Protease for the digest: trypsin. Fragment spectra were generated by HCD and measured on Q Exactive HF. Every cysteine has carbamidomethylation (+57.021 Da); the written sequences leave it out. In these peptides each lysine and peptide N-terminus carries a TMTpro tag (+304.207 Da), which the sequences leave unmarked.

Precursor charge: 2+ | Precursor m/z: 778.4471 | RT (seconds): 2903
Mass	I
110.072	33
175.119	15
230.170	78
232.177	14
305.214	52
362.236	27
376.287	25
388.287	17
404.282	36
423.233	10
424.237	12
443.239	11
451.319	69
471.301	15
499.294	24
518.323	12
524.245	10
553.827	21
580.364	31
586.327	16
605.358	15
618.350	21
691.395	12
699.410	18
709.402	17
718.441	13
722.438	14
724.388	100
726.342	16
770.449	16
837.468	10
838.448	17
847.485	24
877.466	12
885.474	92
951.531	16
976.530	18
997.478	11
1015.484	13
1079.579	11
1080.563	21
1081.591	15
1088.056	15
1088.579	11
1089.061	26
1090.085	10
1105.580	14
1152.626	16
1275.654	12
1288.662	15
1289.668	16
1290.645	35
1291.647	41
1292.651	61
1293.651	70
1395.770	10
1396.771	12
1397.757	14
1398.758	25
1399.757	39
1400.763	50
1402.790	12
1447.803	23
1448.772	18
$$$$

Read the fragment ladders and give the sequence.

The precursor ion at m/z 778.4471 carries charge 2+, so its neutral mass is 1554.880 Da.

From a start of water plus a proton (19.018), the y ions read from the C-terminal end:
y1 451.319: +432.301 = K(+304.21)
y2 580.364: +129.045 = E
y3 709.402: +129.038 = E
y4 838.448: +129.046 = E
y5 951.531: +113.083 = L/I
Delta (MH+ - last y): 604.36 = residues left unassigned

b-ion ladder, read starting at the N-terminus, from a single proton (1.007):
b1 404.282: +403.275 = V with the terminal +304.21
b2 518.323: +114.041 = N
b3 605.358: +87.035 = S
b4 718.441: +113.083 = L/I
b5 847.485: +129.044 = E
b6 976.530: +129.045 = E
Step from the last b ion to MH+ less water: 561.35 = a gap (could be E + K(+304.21), in either order)

The spectrum is assigned to VNSLEEEK, calculated mass 1554.875 Da. Telling L from I takes more than these masses.

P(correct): 99%
What each peak is:
* 451.32 = y(1) +K
* 580.36 = y(2) +E
* 709.40 = y(3) +E
* 838.45 = y(4) +E
* 951.53 = y(5) +L
* 404.28 = b(1) +V
* 518.32 = b(2) +N
* 605.36 = b(3) +S
* 718.44 = b(4) +L
* 847.49 = b(5) +E
* 976.53 = b(6) +E
* 691.40 = y(3)-18
* 376.29 = a(1)
* 305.21 = cleaved tag
Likely co-fragmented peptide: GHSLADPDELRDAAEK, charge 3, m/z 778.09; its peaks: b(2) 499.29, b(3) 586.33, b(4) 699.41, y(4) 722.44, b(5) 770.45, y(5) 837.47, b(6) 885.47